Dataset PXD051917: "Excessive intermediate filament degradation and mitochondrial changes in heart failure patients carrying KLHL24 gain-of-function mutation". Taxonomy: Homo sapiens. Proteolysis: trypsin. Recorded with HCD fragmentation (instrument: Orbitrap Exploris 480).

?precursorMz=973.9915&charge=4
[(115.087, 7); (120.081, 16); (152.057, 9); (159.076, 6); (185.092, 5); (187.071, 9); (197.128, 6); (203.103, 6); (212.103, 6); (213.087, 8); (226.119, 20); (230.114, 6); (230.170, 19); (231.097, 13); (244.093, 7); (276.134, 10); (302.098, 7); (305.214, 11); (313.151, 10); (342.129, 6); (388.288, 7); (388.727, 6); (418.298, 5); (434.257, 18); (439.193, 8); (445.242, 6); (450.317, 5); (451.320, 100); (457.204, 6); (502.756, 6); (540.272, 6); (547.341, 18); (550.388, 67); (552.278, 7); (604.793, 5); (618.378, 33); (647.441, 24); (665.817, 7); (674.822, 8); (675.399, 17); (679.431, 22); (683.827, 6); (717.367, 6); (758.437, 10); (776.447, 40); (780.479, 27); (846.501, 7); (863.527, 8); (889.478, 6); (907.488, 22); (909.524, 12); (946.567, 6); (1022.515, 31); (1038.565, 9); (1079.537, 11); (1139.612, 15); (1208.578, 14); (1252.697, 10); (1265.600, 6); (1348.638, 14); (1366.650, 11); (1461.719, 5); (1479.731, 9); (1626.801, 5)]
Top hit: (+304.21)-ELAGTMDGEGTLFQTESPQSGSILTEETEVK(+304.21) [0.99]
PTMs: a TMTpro tag on the N-terminus and a TMTpro tag on K31
Calculated monoisotopic mass: 3891.9433 Da
Precursor mass error: -1.6 ppm
Intensity explained: 79%
Cleavages seen: 21 of 30
Protein match: Pre-B-cell leukemia transcription factor-interacting protein 1 (PBXIP1, Q96AQ6)
Location: 51-81
Taxon: Homo sapiens
Order taken from the database: Q14-I23
Annotation:
[(115.087, 7) <n/a>; (120.081, 16) <imm(F)>; (152.057, 9) <n/a>; (159.076, 6) <int(GT)>; (185.092, 5) <int(SP)>; (187.071, 9) <int(GE)>; (197.128, 6) <n/a>; (203.103, 6) <int(TE-28)>; (212.103, 6) <int(QT-18)>; (213.087, 8) <int(TE-18)>; (226.119, 20) <int(PQ)>; (230.114, 6) <int(QT)>; (230.170, 19) <n/a>; (231.097, 13) <int(TE)>; (244.093, 7) <int(GEG)>; (276.134, 10) <int(FQ)>; (302.098, 7) <int(DGE)>; (305.214, 11) <intact tag>; (313.151, 10) <int(SPQ)>; (342.129, 6) <n/a>; (388.288, 7) <n/a>; (388.727, 6) <n/a>; (418.298, 5) <n/a>; (434.257, 18) <b1>; (439.193, 8) <n/a>; (445.242, 6) <n/a>; (450.317, 5) <n/a>; (451.320, 100) <y1>; (457.204, 6) <int(PQSGS)>; (502.756, 6) <n/a>; (540.272, 6) <n/a>; (547.341, 18) <b2>; (550.388, 67) <y2>; (552.278, 7) <n/a>; (604.793, 5) <n/a>; (618.378, 33) <b3>; (647.441, 24) <n/a>; (665.817, 7) <n/a>; (674.822, 8) <n/a>; (675.399, 17) <b4>; (679.431, 22) <y3>; (683.827, 6) <n/a>; (717.367, 6) <n/a>; (758.437, 10) <b5-18>; (776.447, 40) <b5>; (780.479, 27) <y4>; (846.501, 7) <n/a>; (863.527, 8) <n/a>; (889.478, 6) <b6-18>; (907.488, 22) <b6>; (909.524, 12) <y5>; (946.567, 6) <n/a>; (1022.515, 31) <b7>; (1038.565, 9) <y6>; (1079.537, 11) <b8>; (1139.612, 15) <y7>; (1208.578, 14) <b9>; (1252.697, 10) <y8>; (1265.600, 6) <b10>; (1348.638, 14) <b11-18>; (1366.650, 11) <b11>; (1461.719, 5) <b12-18>; (1479.731, 9) <b12>; (1626.801, 5) <b13>]